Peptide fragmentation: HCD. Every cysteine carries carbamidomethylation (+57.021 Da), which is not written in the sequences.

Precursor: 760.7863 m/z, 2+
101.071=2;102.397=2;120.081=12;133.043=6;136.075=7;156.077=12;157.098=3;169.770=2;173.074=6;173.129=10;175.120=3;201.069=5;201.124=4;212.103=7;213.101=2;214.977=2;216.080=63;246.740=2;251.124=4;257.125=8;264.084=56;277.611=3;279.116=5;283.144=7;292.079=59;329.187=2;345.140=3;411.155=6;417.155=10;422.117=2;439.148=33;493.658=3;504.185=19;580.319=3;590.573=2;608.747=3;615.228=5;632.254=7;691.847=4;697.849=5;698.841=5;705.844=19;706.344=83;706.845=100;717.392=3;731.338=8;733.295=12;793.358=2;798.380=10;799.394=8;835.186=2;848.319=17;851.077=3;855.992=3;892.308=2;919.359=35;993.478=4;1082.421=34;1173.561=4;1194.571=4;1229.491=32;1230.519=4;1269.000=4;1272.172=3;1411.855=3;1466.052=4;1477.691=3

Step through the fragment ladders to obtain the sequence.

Since the precursor at m/z 760.7863 has charge 2+, its neutral mass is 1519.558 Da.

y series, read from the C-terminus, beginning at water plus a proton (19.018):
y1 156.077: +137.059 = H
y2 257.125: +101.048 = T
y3 417.155: +160.030 = C(+57.02)
y4 504.185: +87.030 = S
y6 733.295: +229.110 = a mass that would fit Q + T
y7 848.319: +115.024 = D
y8 919.359: +71.040 = A
y9 1082.421: +163.062 = Y
y10 1229.491: +147.070 = F
Remaining mass between the last y ion and MH+: 291.07 = a mass that would fit C(+57.02) + M

b series (read from the N-terminus; start 1.007, a proton):
b2 292.079: +291.072 = a mass that would fit C(+57.02) + M
b3 439.148: +147.069 = F

Combined: [gap 291.072]FYAD[gap 229.110]SCTH. These steps give only the mass of each gap.

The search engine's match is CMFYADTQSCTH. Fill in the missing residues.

291.072 Da is C(cam)M, whose residues add up to 291.071.
229.110 Da is TQ, whose residues add up to 229.106.
Total: 1519.553 Da calculated, 1519.558 Da from the precursor.

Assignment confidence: very high, 99%
Annotated peaks:
156.077  y1 +H
257.125  y2 +T
417.155  y3 +C
504.185  y4 +S
733.295  y6 +TQ
848.319  y7 +D
919.359  y8 +A
1082.421  y9 +Y
1229.491  y10 +F
292.079  b2 +CM
439.148  b3 +F
133.043  a1
264.084  a2
411.155  a3
251.124  internal-MF-CO
279.116  internal-MF
345.140  internal-DTQ
101.071  immonium Q
120.081  immonium F
136.075  immonium Y